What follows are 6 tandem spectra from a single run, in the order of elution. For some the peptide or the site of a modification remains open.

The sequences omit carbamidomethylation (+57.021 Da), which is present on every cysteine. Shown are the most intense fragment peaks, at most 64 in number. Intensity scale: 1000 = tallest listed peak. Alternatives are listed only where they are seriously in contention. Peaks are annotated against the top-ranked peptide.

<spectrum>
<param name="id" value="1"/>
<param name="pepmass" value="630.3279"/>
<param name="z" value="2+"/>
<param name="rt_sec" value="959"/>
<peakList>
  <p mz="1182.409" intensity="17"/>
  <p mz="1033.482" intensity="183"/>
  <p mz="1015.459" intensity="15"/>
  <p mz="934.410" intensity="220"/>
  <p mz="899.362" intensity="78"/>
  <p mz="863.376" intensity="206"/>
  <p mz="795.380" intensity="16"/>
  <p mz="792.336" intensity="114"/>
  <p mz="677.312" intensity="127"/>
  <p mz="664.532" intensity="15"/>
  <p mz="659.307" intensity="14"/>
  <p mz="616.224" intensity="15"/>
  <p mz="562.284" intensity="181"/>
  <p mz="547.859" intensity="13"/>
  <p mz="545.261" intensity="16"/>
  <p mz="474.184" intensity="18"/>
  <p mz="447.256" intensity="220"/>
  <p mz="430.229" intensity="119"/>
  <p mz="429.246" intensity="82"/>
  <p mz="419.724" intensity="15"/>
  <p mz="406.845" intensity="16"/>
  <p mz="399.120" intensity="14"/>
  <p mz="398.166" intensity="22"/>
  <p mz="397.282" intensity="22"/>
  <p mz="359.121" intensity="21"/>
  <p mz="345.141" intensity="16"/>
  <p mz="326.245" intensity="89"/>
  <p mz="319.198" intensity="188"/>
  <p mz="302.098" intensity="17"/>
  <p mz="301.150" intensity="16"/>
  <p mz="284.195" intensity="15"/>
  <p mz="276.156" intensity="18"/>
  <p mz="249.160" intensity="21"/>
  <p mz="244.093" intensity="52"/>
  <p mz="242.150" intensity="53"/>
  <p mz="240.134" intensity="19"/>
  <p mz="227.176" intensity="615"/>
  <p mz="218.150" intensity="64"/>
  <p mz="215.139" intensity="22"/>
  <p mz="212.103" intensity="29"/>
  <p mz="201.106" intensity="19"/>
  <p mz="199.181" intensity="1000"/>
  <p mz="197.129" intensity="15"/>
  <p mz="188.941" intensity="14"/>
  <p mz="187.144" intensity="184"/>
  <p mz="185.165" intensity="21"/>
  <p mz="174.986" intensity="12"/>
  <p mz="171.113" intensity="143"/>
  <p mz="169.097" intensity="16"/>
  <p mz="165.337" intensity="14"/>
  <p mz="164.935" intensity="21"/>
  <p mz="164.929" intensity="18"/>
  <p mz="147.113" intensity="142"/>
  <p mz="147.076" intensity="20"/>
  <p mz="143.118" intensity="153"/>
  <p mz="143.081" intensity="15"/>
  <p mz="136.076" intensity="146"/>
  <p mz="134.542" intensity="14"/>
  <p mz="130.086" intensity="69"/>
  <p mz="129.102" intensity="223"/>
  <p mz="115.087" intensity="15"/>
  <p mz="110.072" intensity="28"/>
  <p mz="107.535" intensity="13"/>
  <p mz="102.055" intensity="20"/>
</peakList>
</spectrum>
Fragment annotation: 199.181 [a2], 227.176 [b2], 129.102 [y1-H2O], 447.256 [y4], 934.410 [y9], 863.376 [y8], 319.198 [y3], 1033.482 [y10], 562.284 [y5], 143.118 [int. VA-CO], 171.113 [int. VA], 147.113 [y1], 677.312 [y6], 430.229 [y4-NH3], 792.336 [y7], 326.245 [b3], 429.246 [y4-H2O], 130.086 [y1-NH3], 218.150 [y2], 242.150 [int. VAA], 244.093 [int. N[Deamidated]Q], 397.282 [b4], 359.121 [int. DN[Deamidated]Q], 302.098 [int. ADD], 345.141 [int. N[Deamidated]QT], 301.150 [int. QTA], 545.261 [y5-NH3], 115.087 [int. AA-CO], 143.081 [int. AA], 284.195 [int. IVA], 659.307 [y6-H2O]
Best candidate: LIVAADDN[Deamidated]QTAK 99%
PTMs: deamidation on N8; Precursor error: +0.6 ppm; Intensity explained: 82%; From protein: Sucrase-isomaltase, intestinal (Sis, F8VQM5); Location: 1701-1712

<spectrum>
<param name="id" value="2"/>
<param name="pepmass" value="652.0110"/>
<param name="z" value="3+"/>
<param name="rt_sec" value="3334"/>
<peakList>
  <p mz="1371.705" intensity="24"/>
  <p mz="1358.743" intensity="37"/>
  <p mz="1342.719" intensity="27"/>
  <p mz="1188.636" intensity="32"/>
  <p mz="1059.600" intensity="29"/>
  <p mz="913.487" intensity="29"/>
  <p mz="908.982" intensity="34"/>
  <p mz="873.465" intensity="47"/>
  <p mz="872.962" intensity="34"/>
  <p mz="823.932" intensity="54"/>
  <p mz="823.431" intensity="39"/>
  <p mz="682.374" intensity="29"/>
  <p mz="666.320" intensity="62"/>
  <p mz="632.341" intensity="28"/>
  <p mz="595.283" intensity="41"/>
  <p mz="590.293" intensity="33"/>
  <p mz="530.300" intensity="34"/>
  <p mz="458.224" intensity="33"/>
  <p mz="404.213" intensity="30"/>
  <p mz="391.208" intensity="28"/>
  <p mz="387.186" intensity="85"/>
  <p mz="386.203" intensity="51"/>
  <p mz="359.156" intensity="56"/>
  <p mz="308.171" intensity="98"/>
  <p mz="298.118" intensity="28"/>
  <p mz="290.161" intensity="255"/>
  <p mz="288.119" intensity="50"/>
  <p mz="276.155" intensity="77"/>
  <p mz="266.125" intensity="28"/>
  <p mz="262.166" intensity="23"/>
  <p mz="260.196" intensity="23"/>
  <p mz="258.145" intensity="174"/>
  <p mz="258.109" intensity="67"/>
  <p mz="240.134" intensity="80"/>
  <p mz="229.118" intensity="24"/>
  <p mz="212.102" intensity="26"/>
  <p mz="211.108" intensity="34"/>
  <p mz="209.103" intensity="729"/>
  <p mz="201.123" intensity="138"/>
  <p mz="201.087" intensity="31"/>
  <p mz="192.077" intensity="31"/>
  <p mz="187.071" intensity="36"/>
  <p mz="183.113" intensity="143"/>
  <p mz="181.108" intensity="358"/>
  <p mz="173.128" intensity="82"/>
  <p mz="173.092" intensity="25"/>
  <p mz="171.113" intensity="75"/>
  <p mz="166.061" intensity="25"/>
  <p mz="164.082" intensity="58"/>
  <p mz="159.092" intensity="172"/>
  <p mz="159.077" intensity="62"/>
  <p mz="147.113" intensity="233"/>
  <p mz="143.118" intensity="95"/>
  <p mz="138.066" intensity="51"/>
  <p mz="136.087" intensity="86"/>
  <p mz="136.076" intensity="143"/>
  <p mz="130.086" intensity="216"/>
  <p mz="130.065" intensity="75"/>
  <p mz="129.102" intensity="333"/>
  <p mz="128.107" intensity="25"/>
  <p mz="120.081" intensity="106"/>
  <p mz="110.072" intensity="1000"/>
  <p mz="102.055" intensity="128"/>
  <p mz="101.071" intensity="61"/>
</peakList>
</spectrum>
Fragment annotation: 110.072 [immonium H], 209.103 [b2], 181.108 [a2], 129.102 [y1-H2O], 290.161 [b3-H2O], 147.113 [y1], 130.086 [y1-NH3], 258.145 [y2-H2O], 159.092 [immonium W], 183.113 [int. VT-H2O], 201.123 [int. VT], 102.055 [immonium E], 308.171 [b3], 143.118 [int. AV-CO], 387.186 [y3-NH3], 173.128 [int. VT-CO], 276.155 [y2], 171.113 [int. AV], 258.109 [int. QE], 666.320 [b7], 159.077 [int. TG], 101.071 [immonium Q], 359.156 [int. TGEA], 823.932 [y14(2+)+i], 386.203 [y3-H2O], 288.119 [int. TGE], 873.465 [y15(2+)+i], 595.283 [b6], 823.431 [y14(2+)], 1358.743 [y11], 187.071 [int. GE], 211.108 [int. VE-H2O], 872.962 [y15(2+)], 530.300 [y8(2+)], 590.293 [y4], 1188.636 [y9], 201.087 [int. EA], 404.213 [y3], 682.374 [b13(2+)], 1059.600 [y8], 391.208 [b4-H2O], 173.092 [int. EA-CO], 229.118 [int. VE]
Best candidate: HAVTGEAVELRSLWQEK picked at isotope +1 99%
PTMs: none; Intensity explained: 85%; From protein: Prostamide/prostaglandin F synthase (Prxl2b, Q9DB60); Location: 16-32

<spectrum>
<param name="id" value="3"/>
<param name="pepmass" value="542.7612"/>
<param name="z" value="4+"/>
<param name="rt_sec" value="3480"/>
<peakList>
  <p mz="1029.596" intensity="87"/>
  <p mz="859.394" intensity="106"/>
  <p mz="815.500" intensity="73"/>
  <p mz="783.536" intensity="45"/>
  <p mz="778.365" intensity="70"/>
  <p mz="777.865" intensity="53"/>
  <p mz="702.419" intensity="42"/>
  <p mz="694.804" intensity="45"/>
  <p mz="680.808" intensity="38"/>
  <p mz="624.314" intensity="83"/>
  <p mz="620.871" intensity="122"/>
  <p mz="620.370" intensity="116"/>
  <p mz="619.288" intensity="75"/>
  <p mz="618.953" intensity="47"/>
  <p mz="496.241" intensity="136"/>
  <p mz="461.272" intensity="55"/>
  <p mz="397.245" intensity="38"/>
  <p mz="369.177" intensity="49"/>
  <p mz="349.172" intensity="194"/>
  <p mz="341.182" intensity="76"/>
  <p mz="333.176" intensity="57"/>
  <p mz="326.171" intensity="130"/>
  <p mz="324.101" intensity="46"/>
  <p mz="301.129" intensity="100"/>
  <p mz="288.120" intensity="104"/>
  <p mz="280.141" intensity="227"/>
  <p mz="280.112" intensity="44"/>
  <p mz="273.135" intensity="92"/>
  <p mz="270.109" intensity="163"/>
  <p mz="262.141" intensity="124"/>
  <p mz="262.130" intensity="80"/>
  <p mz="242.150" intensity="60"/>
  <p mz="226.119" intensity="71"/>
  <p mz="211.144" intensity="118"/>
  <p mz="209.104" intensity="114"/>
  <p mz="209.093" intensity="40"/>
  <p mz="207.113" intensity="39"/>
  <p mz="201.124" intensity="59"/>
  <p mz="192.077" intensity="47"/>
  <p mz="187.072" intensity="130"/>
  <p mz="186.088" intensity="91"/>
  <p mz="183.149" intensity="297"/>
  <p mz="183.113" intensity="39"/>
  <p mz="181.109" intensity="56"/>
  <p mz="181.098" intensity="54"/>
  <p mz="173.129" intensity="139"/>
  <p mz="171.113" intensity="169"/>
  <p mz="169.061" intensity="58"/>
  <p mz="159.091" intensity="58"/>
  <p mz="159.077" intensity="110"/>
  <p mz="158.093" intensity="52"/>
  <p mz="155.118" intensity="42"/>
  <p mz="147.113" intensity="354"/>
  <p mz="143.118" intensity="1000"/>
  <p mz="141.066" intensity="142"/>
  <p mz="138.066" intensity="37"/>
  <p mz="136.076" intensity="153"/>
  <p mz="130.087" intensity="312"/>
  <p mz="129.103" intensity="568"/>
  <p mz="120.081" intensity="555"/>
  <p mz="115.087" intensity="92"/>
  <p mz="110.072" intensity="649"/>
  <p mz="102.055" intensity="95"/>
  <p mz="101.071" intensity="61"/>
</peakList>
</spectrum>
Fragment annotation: 143.118 [a2], 110.072 [immonium H], 129.103 [y1-H2O], 120.081 [immonium F], 147.113 [y1], 130.087 [y1-NH3], 280.141 [int. AAH], 349.172 [y3], 171.113 [b2], 136.076 [immonium Y], 496.241 [y4], 262.141 [y2], 209.104 [int. AH], 859.394 [y13(2+)], 301.129 [int. HY], 273.135 [int. HY-CO], 624.314 [y10(2+)], 619.288 [y14(3+)+i], 226.119 [int. QP], 778.365 [y12(2+)+i], 101.071 [immonium Q], 242.150 [b3], 181.109 [int. AH-CO], 777.865 [y12(2+)], 618.953 [y14(3+)], 324.101 [int. YC]
Best candidate: GLAAHYCFPRQPCIFSDK picked at isotope +1 99%
PTMs: only the fixed ones; Intensity explained: 64%; From protein: AP-3 complex subunit beta-1 (Ap3b1, Q9Z1T1); Location: 892-909

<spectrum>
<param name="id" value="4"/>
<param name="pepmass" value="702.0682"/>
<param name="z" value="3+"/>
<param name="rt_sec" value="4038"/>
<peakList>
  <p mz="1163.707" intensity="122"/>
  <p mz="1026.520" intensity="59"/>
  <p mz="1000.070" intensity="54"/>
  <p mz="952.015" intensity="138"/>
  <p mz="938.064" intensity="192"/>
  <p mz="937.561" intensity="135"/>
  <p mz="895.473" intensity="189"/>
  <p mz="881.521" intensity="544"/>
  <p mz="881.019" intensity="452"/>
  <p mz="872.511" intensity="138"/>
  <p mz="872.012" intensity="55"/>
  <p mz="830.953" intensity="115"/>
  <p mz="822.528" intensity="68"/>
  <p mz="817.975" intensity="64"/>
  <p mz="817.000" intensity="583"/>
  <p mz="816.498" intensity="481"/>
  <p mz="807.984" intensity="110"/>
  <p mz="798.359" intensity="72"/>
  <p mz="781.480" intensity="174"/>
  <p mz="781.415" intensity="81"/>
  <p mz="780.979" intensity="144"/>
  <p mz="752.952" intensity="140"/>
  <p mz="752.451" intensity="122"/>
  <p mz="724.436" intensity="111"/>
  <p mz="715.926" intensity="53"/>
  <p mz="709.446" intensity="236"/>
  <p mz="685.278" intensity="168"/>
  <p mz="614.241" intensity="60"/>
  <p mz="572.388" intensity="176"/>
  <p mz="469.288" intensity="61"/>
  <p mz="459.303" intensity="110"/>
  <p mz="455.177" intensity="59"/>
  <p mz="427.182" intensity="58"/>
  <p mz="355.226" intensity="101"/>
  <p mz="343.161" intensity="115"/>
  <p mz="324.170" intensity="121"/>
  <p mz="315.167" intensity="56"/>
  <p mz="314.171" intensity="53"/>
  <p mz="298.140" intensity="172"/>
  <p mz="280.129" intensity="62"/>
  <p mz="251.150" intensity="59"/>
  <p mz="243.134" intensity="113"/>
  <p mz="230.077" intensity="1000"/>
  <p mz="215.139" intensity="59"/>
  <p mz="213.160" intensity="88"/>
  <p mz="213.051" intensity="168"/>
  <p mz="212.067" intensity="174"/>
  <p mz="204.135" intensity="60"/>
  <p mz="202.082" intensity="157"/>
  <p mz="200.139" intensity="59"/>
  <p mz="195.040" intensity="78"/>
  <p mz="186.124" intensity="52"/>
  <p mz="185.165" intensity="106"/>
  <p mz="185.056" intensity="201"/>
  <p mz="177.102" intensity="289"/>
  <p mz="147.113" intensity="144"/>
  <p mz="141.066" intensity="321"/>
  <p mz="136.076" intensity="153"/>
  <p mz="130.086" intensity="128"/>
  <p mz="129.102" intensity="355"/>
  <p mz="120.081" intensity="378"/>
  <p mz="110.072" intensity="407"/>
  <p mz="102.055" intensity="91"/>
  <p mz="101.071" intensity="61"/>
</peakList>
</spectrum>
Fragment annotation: 230.077 [b2], 817.000 [y14(2+)+i], 881.521 [y15(2+)+i], 816.498 [y14(2+)], 881.019 [y15(2+)], 110.072 [immonium H], 129.102 [y1-H2O], 709.446 [y6], 938.064 [y16(2+)+i], 572.388 [y5], 212.067 [b2-H2O], 781.480 [y13(2+)+i], 213.051 [b2-NH3], 202.082 [a2], 780.979 [y13(2+)], 147.113 [y1], 872.511 [y15-NH3(2+)], 937.561 [y16(2+)], 130.086 [y1-NH3], 1163.707 [y10], 343.161 [b3], 243.134 [int. LE], 724.436 [y12(2+)], 807.984 [y14-NH3(2+)], 459.303 [y4], 185.165 [int. LV-CO], 355.226 [y6(2+)], 102.055 [immonium E], 213.160 [int. LV], 822.528 [y7], 101.071 [immonium Q], 469.288 [int. ALQR], 204.135 [y2], 455.177 [b4-NH3], 251.150 [int. LH], 215.139 [int. LE-CO], 315.167 [a3], 872.012 [y15-H2O(2+)], 314.171 [int. LEA], 715.926 [y12-NH3(2+)], 186.124 [y2-H2O]
Best candidate: DNLEALQRPMLLHLVRGK picked at isotope +1 99%
PTMs: none; Intensity explained: 71%; From protein: Microsomal triglyceride transfer protein large subunit (Mttp, O08601); Location: 114-131

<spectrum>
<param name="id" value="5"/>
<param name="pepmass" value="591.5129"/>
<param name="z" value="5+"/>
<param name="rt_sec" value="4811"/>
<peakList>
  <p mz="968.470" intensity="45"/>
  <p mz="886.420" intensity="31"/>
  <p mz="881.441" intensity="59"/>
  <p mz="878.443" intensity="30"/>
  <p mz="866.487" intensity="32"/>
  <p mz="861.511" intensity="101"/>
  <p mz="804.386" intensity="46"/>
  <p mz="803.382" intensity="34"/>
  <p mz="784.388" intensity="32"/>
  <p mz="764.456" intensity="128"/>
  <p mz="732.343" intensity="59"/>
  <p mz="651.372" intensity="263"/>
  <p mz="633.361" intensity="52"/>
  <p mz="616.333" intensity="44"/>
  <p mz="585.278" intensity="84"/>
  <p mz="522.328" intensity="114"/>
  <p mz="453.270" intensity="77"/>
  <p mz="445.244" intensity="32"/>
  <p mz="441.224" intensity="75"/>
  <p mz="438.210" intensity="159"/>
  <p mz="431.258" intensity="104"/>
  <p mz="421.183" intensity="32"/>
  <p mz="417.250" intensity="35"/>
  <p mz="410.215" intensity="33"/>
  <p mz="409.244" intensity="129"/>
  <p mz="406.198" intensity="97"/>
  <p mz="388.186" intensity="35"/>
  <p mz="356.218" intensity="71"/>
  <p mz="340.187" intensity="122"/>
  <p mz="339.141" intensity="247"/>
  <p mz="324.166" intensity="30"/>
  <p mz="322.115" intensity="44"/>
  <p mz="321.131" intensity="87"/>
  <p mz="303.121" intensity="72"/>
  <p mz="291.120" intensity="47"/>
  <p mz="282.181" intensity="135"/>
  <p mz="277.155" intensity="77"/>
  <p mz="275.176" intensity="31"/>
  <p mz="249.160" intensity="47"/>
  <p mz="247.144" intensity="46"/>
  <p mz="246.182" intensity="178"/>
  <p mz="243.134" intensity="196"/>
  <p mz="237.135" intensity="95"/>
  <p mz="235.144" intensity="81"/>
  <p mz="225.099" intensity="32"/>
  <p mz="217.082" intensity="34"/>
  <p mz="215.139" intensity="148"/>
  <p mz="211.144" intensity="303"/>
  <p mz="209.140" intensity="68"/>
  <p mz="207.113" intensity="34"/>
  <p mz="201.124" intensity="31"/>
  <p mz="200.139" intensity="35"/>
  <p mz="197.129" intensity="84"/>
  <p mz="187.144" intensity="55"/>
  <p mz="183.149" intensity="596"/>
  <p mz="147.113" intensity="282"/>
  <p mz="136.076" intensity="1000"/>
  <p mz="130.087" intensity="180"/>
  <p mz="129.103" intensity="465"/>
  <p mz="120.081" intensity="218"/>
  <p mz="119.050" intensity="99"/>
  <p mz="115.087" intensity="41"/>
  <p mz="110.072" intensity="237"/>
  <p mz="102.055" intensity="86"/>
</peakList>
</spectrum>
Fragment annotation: 136.076 [immonium Y], 183.149 [int. PL-CO], 129.103 [y1-H2O], 211.144 [int. PL], 147.113 [y1], 651.372 [y5], 339.141 [b3], 110.072 [immonium H], 120.081 [immonium F], 243.134 [int. LE], 130.087 [y1-NH3], 246.182 [y2], 438.210 [b4], 215.139 [int. LE-CO], 282.181 [int. PLA], 409.244 [y3], 764.456 [y6], 340.187 [int. PLE], 522.328 [y4], 431.258 [y7(2+)], 861.511 [y7], 406.198 [int. EIY], 237.135 [int. HV], 321.131 [b3-H2O], 102.055 [immonium E], 585.278 [b5], 277.155 [int. IY], 453.270 [int. PLEI], 356.218 [int. LEI], 209.140 [int. HV-CO], 732.343 [b6], 633.361 [y5-H2O], 249.160 [int. IY-CO], 804.386 [b7+i], 247.144 [int. VF], 322.115 [b3-NH3], 616.333 [int. PLEIY], 200.139 [int. AK], 388.186 [int. EIY-H2O], 803.382 [b7], 410.215 [a4], 445.244 [int. PLAY], 421.183 [b4-NH3], 225.099 [int. SH], 886.420 [b8-H2O], 324.166 [int. SHV]
Best candidate: NSHVFFATAKDENGKPLAYPLEIYVK picked at isotope +2 80%; NSHVFFATAKDEN[Deamidated]GKPLAYPLEIYVK picked at isotope +1 5%
From protein: Cadherin-17 (Cdh17, Q9R100); Location: 303-328

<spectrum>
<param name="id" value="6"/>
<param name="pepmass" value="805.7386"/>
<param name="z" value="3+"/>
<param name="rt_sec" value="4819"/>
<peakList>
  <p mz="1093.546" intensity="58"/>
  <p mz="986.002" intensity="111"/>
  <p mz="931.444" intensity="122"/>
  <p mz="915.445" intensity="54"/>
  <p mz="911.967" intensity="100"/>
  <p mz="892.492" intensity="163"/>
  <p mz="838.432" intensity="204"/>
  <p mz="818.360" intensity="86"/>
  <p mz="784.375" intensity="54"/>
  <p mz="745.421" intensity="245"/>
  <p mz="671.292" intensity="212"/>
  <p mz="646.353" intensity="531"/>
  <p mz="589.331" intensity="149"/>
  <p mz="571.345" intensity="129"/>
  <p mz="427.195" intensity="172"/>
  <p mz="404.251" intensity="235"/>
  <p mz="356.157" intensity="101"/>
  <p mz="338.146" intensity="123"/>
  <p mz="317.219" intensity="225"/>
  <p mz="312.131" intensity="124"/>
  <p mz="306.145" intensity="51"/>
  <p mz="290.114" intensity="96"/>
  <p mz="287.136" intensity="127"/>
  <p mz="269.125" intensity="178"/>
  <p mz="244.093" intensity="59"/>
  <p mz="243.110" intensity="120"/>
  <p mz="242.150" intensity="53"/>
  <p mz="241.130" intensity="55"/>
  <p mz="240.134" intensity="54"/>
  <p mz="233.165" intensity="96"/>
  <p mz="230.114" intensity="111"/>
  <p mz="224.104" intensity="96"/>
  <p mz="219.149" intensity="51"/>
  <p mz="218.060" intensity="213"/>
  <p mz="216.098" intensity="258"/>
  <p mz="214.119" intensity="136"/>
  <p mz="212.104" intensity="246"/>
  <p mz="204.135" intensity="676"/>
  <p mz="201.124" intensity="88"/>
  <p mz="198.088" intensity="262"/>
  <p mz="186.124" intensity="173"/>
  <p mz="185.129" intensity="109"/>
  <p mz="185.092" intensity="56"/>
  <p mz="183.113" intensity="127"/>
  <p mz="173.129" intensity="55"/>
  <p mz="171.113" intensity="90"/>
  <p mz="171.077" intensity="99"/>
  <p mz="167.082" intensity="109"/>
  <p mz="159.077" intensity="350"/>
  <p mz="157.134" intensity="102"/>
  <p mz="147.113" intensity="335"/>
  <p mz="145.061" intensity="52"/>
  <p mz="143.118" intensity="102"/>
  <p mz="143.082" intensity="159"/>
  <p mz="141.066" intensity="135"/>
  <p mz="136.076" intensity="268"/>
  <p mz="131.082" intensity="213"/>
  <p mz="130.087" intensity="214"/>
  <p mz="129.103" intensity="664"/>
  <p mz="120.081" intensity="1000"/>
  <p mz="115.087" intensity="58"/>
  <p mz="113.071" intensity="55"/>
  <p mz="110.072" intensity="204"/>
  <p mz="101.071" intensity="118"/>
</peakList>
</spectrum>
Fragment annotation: 120.081 [immonium F], 204.135 [y2], 129.103 [y1-H2O], 646.353 [y7], 159.077 [b2], 147.113 [y1], 198.088 [int. QS-H2O], 216.098 [int. QS], 212.104 [b3-H2O], 745.421 [y8], 404.251 [y4], 317.219 [y3], 130.087 [y1-NH3], 131.082 [a2], 671.292 [int. PGRCAE], 838.432 [y16(2+)], 269.125 [b4-H2O], 186.124 [y2-H2O], 427.195 [b6-H2O], 892.492 [y9], 589.331 [y6], 214.119 [int. VGG], 141.066 [b2-H2O], 183.113 [int. SI-H2O], 287.136 [b4], 243.110 [int. GGQ], 101.071 [immonium Q], 230.114 [b3], 143.118 [int. IG-CO], 356.157 [b5-H2O], 911.967 [y17(2+)], 171.113 [int. IG], 201.124 [int. SI], 173.129 [int. SI-CO], 145.061 [int. GS], 306.145 [int. SAF]
Best candidate: ASAGSAFFPGRCAEIFVGGQSIGK picked at isotope +1 99%
PTMs: only the fixed ones; Intensity explained: 74%; From protein: Phenylalanine--tRNA ligase beta subunit (Farsb, Q9WUA2); Location: 537-560

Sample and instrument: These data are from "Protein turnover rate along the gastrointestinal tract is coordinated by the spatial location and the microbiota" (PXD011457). The specimen is from Mus musculus. Epithelial cells were lysed in boiling SDS buffer, digested with LysC by FASP and fractionated by SAX into pH fractions. Mucus samples were prepared by FASP with guanidinium chloride. Analysis was by nanoLC-MS/MS on a Q Exactive. The sample: fraction: SAX fraction pH 3. Fragmentation used: HCD.